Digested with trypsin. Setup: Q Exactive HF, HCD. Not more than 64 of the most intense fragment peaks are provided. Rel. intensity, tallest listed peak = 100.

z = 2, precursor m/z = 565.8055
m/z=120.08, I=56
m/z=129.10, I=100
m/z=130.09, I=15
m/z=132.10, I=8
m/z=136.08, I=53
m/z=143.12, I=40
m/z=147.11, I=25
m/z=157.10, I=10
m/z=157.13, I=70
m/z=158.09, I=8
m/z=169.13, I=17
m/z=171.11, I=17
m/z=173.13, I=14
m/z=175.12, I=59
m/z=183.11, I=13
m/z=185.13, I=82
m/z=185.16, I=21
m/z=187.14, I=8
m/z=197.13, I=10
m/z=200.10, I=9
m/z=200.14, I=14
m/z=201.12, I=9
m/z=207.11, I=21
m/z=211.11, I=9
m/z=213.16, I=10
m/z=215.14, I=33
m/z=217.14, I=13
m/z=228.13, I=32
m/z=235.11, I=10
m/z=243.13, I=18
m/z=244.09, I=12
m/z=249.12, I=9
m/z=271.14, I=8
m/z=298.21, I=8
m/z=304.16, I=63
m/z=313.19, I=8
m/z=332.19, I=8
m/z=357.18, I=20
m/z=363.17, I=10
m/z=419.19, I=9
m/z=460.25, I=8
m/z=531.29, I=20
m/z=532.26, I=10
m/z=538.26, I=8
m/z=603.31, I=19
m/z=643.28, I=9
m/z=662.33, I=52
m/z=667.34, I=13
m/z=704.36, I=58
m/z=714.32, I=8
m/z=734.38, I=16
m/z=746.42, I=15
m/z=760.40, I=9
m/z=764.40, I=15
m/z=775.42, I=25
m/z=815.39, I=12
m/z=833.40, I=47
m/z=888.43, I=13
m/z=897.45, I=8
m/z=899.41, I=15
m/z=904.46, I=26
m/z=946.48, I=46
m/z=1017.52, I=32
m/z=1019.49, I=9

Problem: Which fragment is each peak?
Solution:
175.12  y1 +R
304.16  y2 +E
419.19  y3 +D
603.31  y5 +AI
704.36  y6 +T
833.40  y7 +E
946.48  y8 +L
1017.52  y9 +A
185.13  b2 +IA
298.21  b3 +L
158.09  y1-NH3
815.39  y7-H2O
157.13  a2

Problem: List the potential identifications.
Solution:
* IALETAIDER (prob. 99%)

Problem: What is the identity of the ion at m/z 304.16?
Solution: It is y2 at m/z 304.16: the last 2 residues (ER), charge 1+.

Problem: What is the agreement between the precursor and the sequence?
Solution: theoretical_mz=565.8062; error=-1.3 ppm.